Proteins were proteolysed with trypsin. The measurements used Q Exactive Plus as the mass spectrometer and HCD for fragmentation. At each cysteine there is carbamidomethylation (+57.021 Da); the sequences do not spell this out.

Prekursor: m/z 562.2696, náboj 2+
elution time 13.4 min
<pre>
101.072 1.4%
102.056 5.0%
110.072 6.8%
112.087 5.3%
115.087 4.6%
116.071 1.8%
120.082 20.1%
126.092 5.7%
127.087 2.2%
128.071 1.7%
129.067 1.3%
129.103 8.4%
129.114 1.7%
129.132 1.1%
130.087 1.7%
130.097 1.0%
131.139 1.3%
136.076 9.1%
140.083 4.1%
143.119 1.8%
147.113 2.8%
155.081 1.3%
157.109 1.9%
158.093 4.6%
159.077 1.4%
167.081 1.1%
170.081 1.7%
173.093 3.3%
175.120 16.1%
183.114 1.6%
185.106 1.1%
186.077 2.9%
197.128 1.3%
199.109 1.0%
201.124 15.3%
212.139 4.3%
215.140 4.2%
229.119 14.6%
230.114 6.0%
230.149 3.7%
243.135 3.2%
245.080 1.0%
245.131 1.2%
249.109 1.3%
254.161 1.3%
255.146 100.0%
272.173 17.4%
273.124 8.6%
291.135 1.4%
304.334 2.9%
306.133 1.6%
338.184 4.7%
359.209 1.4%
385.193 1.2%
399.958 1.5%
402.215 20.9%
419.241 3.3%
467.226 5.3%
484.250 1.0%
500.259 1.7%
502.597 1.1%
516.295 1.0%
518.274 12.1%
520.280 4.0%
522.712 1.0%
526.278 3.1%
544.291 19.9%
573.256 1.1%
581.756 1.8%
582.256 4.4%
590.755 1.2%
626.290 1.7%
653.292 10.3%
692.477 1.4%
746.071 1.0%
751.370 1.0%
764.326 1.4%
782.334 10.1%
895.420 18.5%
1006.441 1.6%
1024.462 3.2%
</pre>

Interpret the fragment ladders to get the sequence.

A precursor at m/z 562.2696 with charge 2+ means a neutral mass of 1122.525 Da.

We read the y series from the C-terminus, starting from water plus a proton (19.018):
y1 175.120: +156.102 = R
y2 338.184: +163.064 = Y
y3 467.226: +129.042 = E
y4 582.256: +115.030 = D
y5 653.292: +71.036 = A
y6 782.334: +129.042 = E
y7 895.420: +113.086 = L/I
y8 1024.462: +129.042 = E
Delta mass, final y ion to intact peptide (MH+): 99.07 = V

So the match is VELEADEYR, and its mass works out to 1122.519 Da. The masses do not tell L from I, so that choice is not read from the ladders.

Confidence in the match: 99%
Fragment assignments:
102.056  imm E
112.087  imm R-NH3
129.114  imm R
136.076  imm Y
157.109  y1-H2O+
158.093  y1-NH3+
175.120  y1+
201.124  a2+
229.119  b2+
338.184  y2+
467.226  y3+
582.256  y4+
653.292  y5+
764.326  y6-H2O+
782.334  y6+
895.420  y7+
1024.462  y8+